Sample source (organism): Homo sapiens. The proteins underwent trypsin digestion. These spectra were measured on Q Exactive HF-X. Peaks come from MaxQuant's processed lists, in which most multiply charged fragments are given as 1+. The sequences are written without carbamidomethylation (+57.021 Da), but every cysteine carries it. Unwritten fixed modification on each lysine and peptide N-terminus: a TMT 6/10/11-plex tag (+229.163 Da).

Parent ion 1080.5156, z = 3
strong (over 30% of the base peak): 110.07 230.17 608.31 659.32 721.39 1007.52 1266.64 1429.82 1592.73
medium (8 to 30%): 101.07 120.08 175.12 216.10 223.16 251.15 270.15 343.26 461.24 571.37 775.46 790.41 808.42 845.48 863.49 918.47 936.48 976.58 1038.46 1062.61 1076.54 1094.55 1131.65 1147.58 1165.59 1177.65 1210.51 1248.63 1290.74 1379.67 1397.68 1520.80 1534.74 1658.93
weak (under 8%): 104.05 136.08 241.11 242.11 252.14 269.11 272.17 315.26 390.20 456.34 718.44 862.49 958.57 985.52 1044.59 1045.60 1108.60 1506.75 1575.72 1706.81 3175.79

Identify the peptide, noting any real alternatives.
CAFISQASATMHLPATIGDYTDFYSSR
Posterior probability: 0.99

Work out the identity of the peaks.
immonium Q (101.07); immonium M (104.05); immonium H (110.07); immonium F (120.08); immonium Y (136.08); y1 (175.12); int. SQ (216.10); int. HL-CO (223.16); tag ion (230.17); int. MH-CO (241.11); int. HL (251.15); int. PAT-H2O (252.14); int. MH (269.11); int. PAT (270.15); b1 (390.20); b2 (461.24); b3 (608.31); y5 (659.32); b4 (721.39); b5-H2O (790.41); b5 (808.42); b6-H2O (918.47); b6 (936.48); b7 (1007.52); y8 (1038.46); b8-H2O (1076.54); b8 (1094.55); b9-H2O (1147.58); b9 (1165.59); y10 (1210.51); b10-H2O (1248.63); b10 (1266.64); b11-H2O (1379.67); b11 (1397.68); a12 (1506.75); b12 (1534.74); y14 (1592.73)

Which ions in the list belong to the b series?
b1, b2, b3, b4, b5, b6, b7, b8, b9, b10, b11 and b12.